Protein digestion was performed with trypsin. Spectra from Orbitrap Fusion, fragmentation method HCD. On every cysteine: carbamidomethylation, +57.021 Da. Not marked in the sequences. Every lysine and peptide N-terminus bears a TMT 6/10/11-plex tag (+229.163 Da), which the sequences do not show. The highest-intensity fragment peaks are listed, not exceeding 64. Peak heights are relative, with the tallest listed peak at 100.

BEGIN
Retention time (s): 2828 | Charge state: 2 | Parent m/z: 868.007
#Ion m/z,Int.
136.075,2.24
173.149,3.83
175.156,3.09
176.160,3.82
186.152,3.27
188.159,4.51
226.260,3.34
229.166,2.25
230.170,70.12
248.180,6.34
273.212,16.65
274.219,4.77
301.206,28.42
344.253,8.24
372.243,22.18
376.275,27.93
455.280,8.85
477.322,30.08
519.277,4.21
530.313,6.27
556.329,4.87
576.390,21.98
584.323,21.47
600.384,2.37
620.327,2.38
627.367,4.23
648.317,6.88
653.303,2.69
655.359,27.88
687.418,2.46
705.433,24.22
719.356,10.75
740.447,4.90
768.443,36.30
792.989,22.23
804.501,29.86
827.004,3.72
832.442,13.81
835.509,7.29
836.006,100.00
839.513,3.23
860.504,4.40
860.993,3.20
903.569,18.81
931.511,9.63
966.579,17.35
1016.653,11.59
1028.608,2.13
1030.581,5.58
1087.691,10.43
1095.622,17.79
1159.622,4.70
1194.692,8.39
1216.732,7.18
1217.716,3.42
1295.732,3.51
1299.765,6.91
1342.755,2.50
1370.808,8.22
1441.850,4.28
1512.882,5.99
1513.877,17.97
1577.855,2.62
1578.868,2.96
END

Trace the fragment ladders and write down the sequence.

For precursor m/z 868.007 and charge 2+: neutral mass 1733.999 Da.

y ladder as read from the C-terminus, with water plus a proton (19.018) as the base:
y1 376.275: +357.257 = K(+229.16)
y2 477.322: +101.047 = T
y3 576.390: +99.068 = V
y4 705.433: +129.043 = E
y5 804.501: +99.068 = V
y6 903.569: +99.068 = V
y7 1016.653: +113.084 = L/I
y8 1087.691: +71.038 = A
y9 1216.732: +129.041 = E
Intact peptide (MH+) less the final y ion: 518.27 = a gap, not read here

b ladder (N-terminus first), start = proton (1.007):
b1 301.206: +300.199 = A with the terminal +229.16
b2 372.243: +71.037 = A
b3 519.277: +147.034 = M(+15.99)
b4 648.317: +129.040 = E
b5 719.356: +71.039 = A
b6 832.442: +113.086 = L/I
b7 931.511: +99.069 = V
b8 1030.581: +99.070 = V
b9 1159.622: +129.041 = E
Spacing between the final b ion and MH+ minus water: 557.37 = a gap, not read here

Calculated mass 1734.000 Da; matched peptide AAM(ox)EALVVEVTK. The steps do not tell L from I, so the letters chosen there are not shown by the ladders.

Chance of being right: 0.99
Annotation: 230.170 (intact tag) | 273.212 (a1) | 301.206 (b1) | 372.243 (b2) | 376.275 (y1) | 455.280 (b3-CH4SO) | 477.322 (y2) | 519.277 (b3) | 576.390 (y3) | 584.323 (b4-CH4SO) | 620.327 (a4) | 648.317 (b4) | 655.359 (b5-CH4SO) | 687.418 (y4-H2O) | 705.433 (y4) | 719.356 (b5) | 768.443 (b6-CH4SO) | 804.501 (y5) | 832.442 (b6) | 836.006 (precursor-CH4SO++) | 903.569 (y6) | 931.511 (b7) | 966.579 (b8-CH4SO) | 1016.653 (y7) | 1030.581 (b8) | 1087.691 (y8) | 1095.622 (b9-CH4SO) | 1159.622 (b9) | 1194.692 (b10-CH4SO) | 1216.732 (y9) | 1295.732 (b11-CH4SO) | 1299.765 (y10-CH4SO) | 1370.808 (y11-CH4SO)